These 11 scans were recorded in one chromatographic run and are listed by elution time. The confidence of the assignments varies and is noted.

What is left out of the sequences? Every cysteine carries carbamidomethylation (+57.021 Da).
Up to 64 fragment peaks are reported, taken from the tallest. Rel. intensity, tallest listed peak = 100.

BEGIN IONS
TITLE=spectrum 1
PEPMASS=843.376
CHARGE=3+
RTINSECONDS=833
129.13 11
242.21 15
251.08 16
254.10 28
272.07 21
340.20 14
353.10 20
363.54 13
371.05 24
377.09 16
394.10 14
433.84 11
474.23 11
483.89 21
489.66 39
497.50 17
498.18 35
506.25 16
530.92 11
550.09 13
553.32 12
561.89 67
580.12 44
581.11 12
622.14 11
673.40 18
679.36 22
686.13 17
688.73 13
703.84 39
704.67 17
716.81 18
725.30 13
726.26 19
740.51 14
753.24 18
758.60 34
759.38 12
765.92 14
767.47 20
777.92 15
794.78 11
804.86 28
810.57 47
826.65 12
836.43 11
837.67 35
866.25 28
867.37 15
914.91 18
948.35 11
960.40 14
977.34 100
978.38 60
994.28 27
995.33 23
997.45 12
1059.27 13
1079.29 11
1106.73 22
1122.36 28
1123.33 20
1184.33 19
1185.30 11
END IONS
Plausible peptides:
* [Acetyl]-AHM[Oxidation]SHMLQQPSGSTPSNVGSSSSR (favoured)
* [Acetyl]-AHMSHM[Oxidation]LQQPSGSTPSNVGSSSSR (outside chance)
These differ only in where the modification sits.
Source protein: Cyclin-dependent kinase 9 (Cdk9, O17432)
Peak labels for the leading candidate:
580.12 → y6
679.36 → y7
340.20 → y7++
977.34 → y10
489.66 → y10++
703.84 → y15++
251.08 → b2
622.14 → b5
753.24 → b6
377.09 → b6++
866.25 → b7
433.84 → b7++
994.28 → b8
498.18 → b8++
1122.36 → b9
561.89 → b9++
673.40 → b12-H2O++
716.81 → b13-H2O++
837.67 → parent-H2O+++
581.11 → y6 iso1
867.37 → b7 iso1
978.38 → y10 iso1
1123.33 → b9 iso1

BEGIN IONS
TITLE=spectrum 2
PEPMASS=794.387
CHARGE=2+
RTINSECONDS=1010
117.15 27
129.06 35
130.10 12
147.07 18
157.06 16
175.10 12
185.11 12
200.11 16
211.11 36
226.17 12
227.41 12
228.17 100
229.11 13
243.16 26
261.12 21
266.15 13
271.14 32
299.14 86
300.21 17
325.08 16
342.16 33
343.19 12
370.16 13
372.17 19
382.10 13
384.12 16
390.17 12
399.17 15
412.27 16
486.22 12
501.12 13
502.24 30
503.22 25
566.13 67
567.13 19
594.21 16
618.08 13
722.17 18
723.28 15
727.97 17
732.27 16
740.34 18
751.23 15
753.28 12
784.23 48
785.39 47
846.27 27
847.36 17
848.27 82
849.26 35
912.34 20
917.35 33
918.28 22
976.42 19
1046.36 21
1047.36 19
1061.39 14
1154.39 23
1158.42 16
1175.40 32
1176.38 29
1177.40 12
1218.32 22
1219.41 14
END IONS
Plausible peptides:
* GGVGVGGQQPGQPFM[Oxidation]R (probable)
* VQALEEANNDLENK selected as M+1 (outside chance)
The evidence is split between these peptides.
Chemical formula: C67H106N22O21S
Source protein: Mediator of RNA polymerase II transcription subunit 15 (MED15, Q9Y149)
Peak labels for the leading candidate:
175.10 → y1
566.13 → y4
751.23 → y6
848.27 → y7
976.42 → y8
1218.32 → y11
271.14 → b4
370.16 → b5
740.34 → b9
157.06 → y1-H2O
594.21 → b8-H2O
722.17 → b9-H2O
243.16 → a4
342.16 → a5
399.17 → a6
567.13 → y4 iso1
849.26 → y7 iso1
1219.41 → y11 iso1

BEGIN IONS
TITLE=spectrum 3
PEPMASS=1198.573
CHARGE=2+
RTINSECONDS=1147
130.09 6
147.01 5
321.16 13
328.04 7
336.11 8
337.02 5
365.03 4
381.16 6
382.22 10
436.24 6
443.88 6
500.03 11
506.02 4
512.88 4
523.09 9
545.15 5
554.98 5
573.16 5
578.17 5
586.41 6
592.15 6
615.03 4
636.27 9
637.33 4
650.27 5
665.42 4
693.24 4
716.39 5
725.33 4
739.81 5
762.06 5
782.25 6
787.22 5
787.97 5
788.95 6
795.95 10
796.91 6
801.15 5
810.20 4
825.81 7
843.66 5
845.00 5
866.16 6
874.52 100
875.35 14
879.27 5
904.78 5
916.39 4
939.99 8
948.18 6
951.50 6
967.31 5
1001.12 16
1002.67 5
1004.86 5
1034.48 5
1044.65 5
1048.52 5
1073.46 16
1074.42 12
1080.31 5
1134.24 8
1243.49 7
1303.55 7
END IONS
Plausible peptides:
* ATEESMPPNQTHPNLLISDSSK (probable)
Chemical formula: C100H162N28O38S
Source protein: Eukaryotic translation initiation factor 4G1, isoform B (eIF4G1, A8DZ29)
Peak labels:
147.01 → y1
321.16 → y3
436.24 → y4
523.09 → y5
636.27 → y6
1073.46 → y10
874.52 → y16++
939.99 → y17++
130.09 → y1-NH3
500.03 → b5-H2O
637.33 → y6 iso1
1074.42 → y10 iso1

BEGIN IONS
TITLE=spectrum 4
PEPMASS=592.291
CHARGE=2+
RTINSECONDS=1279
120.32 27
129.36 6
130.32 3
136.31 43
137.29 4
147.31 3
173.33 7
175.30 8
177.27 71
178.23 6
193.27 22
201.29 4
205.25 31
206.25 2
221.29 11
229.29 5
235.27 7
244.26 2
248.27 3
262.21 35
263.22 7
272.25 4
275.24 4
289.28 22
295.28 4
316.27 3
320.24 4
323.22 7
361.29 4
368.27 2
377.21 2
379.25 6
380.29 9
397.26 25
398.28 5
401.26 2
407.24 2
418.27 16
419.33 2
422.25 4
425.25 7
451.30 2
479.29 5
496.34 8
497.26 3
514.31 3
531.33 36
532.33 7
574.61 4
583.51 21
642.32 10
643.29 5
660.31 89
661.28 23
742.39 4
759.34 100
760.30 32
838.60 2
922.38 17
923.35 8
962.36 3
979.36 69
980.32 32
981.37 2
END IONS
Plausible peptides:
* GFGYVELENR (secure)
Chemical formula: C53H78N14O17
Source protein: Eukaryotic initiation factor 4B (eIF4B, Q7PLL3)
Peak labels:
175.30 → y1
289.28 → y2
418.27 → y3
531.33 → y4
660.31 → y5
759.34 → y6
380.29 → y6++
922.38 → y7
979.36 → y8
205.25 → b2
262.21 → b3
425.25 → b4
272.25 → y2-NH3
401.26 → y3-NH3
514.31 → y4-NH3
642.32 → y5-H2O
742.39 → y6-NH3
244.26 → b3-H2O
407.24 → b4-H2O
177.27 → a2
397.26 → a4
583.51 → parent-H2O++
120.32 → Imm-F
136.31 → Imm-Y
419.33 → y3 iso1
532.33 → y4 iso1
661.28 → y5 iso1
760.30 → y6 iso1
923.35 → y7 iso1
980.32 → y8 iso1

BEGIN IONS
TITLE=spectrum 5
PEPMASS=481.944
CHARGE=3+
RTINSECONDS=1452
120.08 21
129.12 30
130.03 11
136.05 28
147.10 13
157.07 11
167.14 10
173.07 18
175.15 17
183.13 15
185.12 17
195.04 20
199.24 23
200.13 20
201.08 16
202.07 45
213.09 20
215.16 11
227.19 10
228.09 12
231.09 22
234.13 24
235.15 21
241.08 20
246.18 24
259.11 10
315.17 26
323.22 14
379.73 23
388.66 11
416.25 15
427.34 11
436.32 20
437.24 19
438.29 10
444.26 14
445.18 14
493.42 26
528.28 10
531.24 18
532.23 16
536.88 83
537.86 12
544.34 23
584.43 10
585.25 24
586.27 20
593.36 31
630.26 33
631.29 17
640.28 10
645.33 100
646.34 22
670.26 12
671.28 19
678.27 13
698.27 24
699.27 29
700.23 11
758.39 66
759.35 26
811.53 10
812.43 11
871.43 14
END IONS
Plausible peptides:
* EELSNILTQLRK (secure)
Chemical formula: C62H110N18O21
Source protein: Large ribosomal subunit protein eL36 (RpL36, P49630)
Peak labels:
147.10 → y1
416.25 → y3
544.34 → y4
645.33 → y5
758.39 → y6
379.73 → y6++
871.43 → y7
436.32 → y7++
493.42 → y8++
536.88 → y9++
593.36 → y10++
259.11 → b2
129.12 → y1-H2O
241.08 → b2-H2O
231.09 → a2
646.34 → y5 iso1
759.35 → y6 iso1

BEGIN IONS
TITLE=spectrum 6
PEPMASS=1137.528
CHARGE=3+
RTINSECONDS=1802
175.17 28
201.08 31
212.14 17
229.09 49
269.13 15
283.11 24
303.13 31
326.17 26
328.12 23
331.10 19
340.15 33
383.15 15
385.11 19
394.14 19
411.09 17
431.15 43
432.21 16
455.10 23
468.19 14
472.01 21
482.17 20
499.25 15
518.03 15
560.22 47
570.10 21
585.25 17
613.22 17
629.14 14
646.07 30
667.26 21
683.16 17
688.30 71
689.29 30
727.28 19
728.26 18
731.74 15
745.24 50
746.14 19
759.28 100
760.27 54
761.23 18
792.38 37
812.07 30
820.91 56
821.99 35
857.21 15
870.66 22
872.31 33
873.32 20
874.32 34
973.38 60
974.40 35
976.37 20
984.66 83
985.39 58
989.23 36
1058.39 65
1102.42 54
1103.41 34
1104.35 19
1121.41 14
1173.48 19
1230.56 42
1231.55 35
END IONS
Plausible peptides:
* DLSSDQVEDPIDEPMVGPNAAGAETLAQEQQR (secure)
Chemical formula: C140H224N40O57S
Peak labels:
175.17 → y1
303.13 → y2
431.15 → y3
560.22 → y4
688.30 → y5
759.28 → y6
872.31 → y7
973.38 → y8
1102.42 → y9
1173.48 → y10
1230.56 → y11
792.38 → y15++
820.91 → y16++
870.66 → y17++
984.66 → y19++
229.09 → b2
518.03 → b5
646.07 → b6
745.24 → b7
874.32 → b8
989.23 → b9
385.11 → b4-H2O
629.14 → b6-NH3
727.28 → b7-H2O
857.21 → b8-NH3
201.08 → a2
432.21 → y3 iso1
689.29 → y5 iso1
746.14 → b7 iso1
760.27 → y6 iso1
873.32 → y7 iso1
974.40 → y8 iso1
1103.41 → y9 iso1
1231.55 → y11 iso1

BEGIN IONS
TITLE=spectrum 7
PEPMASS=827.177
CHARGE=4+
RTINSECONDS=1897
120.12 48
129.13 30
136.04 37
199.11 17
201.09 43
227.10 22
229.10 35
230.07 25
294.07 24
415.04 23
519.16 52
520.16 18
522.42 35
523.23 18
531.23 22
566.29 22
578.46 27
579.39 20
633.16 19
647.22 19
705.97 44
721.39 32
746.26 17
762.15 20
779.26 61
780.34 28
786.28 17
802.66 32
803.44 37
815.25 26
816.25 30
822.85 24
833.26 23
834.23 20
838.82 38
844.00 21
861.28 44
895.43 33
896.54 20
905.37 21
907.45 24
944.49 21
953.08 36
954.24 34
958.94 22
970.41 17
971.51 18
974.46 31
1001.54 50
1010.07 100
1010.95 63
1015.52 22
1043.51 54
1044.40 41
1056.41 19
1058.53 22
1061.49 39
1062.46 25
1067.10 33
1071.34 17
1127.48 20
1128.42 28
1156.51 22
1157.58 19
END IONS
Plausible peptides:
* VEPLHADVLSLLNDNAYNSIGYKPYPQFK (secure)
Chemical formula: C153H229N37O45
Peak labels:
294.07 → y2
519.16 → y4
779.26 → y6
907.45 → y7
1127.48 → y9
721.39 → y12++
838.82 → y14++
895.43 → y15++
953.08 → y16++
1010.07 → y17++
229.10 → b2
647.22 → b6
762.15 → b7
861.28 → b8
974.46 → b9
1061.49 → b10
531.23 → b10++
1043.51 → b10-H2O
1156.51 → b11-H2O
201.09 → a2
822.85 → parent-H2O++++
120.12 → Imm-F
136.04 → Imm-Y
520.16 → y4 iso1
780.34 → y6 iso1
1044.40 → b10-H2O iso1
1062.46 → b10 iso1
1157.58 → b11-H2O iso1

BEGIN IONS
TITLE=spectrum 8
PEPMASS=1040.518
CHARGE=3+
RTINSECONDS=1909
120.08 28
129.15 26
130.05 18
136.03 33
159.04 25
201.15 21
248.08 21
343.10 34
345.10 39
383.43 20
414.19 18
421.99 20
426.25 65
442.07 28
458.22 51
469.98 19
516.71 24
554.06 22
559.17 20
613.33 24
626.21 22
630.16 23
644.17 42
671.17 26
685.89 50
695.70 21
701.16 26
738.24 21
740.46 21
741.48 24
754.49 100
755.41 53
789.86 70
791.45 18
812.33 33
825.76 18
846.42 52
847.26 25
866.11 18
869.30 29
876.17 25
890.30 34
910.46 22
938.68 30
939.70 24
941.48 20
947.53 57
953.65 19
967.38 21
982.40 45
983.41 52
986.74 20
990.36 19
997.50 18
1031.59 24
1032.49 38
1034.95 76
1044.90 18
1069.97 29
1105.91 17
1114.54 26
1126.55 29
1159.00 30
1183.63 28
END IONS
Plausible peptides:
* VSEAFHYLSHAQHAISDLMLDLSQPGPR (probable)
Chemical formula: C138H211N39O42S
Peak labels:
426.25 → y4
754.49 → y7
869.30 → y8
982.40 → y9
685.89 → b12++
789.86 → b14++
846.42 → b15++
890.30 → b16++
1069.97 → b19++
1126.55 → b20++
1183.63 → b21++
938.68 → b17-H2O++
947.53 → b8 or b17++
120.08 → Imm-F
136.03 → Imm-Y
755.41 → y7 iso1

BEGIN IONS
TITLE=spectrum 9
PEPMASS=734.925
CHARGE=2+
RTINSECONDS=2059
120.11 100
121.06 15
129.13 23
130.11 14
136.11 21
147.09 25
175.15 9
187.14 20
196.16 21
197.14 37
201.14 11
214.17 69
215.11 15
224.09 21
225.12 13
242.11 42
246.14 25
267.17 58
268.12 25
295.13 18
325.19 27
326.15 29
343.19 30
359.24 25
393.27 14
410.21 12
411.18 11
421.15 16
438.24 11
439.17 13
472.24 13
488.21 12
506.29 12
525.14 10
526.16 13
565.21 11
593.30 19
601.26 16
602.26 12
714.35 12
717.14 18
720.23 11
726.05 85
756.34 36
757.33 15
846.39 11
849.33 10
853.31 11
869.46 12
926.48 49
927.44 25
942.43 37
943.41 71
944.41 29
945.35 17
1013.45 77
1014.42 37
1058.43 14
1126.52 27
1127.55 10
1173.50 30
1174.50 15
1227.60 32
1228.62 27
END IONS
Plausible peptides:
* QLTLSGIYSFIVK (secure)
Chemical formula: C70H113N15O19
Source protein: Forkhead box K, isoform N (FoxK, M9PF47)
Peak labels:
147.09 → y1
246.14 → y2
359.24 → y3
506.29 → y4
593.30 → y5
756.34 → y6
869.46 → y7
926.48 → y8
1013.45 → y9
1126.52 → y10
1227.60 → y11
242.11 → b2
343.19 → b3
129.13 → y1-H2O
488.21 → y4-H2O
224.09 → b2-H2O
325.19 → b3-H2O
326.15 → b3-NH3
438.24 → b4-H2O
439.17 → b4-NH3
526.16 → b5-NH3
214.17 → a2
726.05 → parent-H2O++
120.11 → Imm-F
136.11 → Imm-Y
757.33 → y6 iso1
927.44 → y8 iso1
1014.42 → y9 iso1
1127.55 → y10 iso1
1228.62 → y11 iso1

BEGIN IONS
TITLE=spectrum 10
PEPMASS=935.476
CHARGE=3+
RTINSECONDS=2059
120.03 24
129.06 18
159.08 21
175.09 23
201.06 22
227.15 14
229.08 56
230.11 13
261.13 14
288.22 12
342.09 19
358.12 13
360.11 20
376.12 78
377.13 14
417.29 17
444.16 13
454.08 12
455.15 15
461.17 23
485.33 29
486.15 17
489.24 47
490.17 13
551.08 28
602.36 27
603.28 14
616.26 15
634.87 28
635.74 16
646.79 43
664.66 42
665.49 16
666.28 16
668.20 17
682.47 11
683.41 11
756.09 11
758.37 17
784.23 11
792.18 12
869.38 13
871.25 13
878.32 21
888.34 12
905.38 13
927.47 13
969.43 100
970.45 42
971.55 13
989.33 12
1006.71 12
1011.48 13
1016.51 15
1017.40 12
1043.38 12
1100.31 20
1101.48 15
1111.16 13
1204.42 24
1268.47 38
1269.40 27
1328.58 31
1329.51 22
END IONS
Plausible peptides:
* NDKTFWLTTNAAIPMMPVENIEIR (secure)
Chemical formula: C125H198N32O37S2
Peak labels:
175.09 → y1
288.22 → y2
417.29 → y3
969.43 → y8
485.33 → y8++
616.26 → y10++
1328.58 → y11
664.66 → y11++
358.12 → b3
905.38 → b7
646.79 → b11++
682.47 → b12++
1016.51 → b18++
888.34 → b7-NH3
989.33 → b8-NH3
1204.42 → b10-NH3
792.18 → b6 or y14++
1100.31 → y19++ or y9
120.03 → Imm-F
159.08 → Imm-W
970.45 → y8 iso1
1329.51 → y11 iso1

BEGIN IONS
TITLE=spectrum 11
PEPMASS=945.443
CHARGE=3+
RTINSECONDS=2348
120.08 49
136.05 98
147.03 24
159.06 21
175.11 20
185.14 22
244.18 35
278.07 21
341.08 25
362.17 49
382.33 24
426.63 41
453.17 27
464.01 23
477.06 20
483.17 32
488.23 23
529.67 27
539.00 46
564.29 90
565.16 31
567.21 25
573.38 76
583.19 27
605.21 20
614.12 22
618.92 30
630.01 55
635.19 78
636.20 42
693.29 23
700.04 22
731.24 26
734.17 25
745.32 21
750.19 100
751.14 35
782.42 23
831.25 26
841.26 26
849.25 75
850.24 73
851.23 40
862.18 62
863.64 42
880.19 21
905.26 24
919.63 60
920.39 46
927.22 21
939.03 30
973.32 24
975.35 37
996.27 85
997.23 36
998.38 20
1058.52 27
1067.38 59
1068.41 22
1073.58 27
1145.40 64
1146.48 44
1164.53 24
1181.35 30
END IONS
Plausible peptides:
* MPSGVFDQLTSLVDYNAFVDGTDNTK (secure)
Chemical formula: C124H188N30O44S
Peak labels:
147.03 → y1
362.17 → y3
477.06 → y4
635.19 → y6
750.19 → y7
849.25 → y8
996.27 → y9
1067.38 → y10
1181.35 → y11
880.19 → y16++
734.17 → b7
862.18 → b8
975.35 → b9
488.23 → b9++
919.63 → b17++
831.25 → y8-H2O
1145.40 → b11-H2O
120.08 → Imm-F
136.05 → Imm-Y
636.20 → y6 iso1
751.14 → y7 iso1
997.23 → y9 iso1
1068.41 → y10 iso1
1146.48 → b11-H2O iso1

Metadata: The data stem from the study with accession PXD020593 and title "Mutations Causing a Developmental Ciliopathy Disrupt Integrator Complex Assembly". Species in the dataset: Drosophila melanogaster and Homo sapiens. Recorded for this sample: strain: S2. Enzymatic digestion was performed using trypsin. Instrument used: Orbitrap Fusion. MS2 resolution: low (0.5 m/z tolerance).